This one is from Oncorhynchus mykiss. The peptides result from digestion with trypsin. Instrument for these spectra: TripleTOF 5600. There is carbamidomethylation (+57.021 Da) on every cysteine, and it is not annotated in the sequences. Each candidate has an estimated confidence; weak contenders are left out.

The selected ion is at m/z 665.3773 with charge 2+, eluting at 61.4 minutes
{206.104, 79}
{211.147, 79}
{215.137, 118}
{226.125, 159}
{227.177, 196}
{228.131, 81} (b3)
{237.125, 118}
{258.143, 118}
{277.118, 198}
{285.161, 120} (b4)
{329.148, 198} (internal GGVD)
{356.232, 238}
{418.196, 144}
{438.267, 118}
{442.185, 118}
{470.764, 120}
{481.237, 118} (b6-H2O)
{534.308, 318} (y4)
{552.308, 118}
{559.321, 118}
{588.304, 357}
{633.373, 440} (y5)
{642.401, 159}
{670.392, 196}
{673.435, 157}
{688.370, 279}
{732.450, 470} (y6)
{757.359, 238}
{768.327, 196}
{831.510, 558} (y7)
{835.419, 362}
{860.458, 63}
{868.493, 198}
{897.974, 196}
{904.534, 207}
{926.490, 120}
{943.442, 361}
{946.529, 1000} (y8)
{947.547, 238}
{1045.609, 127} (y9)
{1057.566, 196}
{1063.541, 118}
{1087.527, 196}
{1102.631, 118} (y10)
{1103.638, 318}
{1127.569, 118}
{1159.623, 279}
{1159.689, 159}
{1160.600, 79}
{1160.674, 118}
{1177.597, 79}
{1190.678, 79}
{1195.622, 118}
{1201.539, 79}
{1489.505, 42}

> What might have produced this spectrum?
GLGGVDVVVVYPR
P(correct): 99%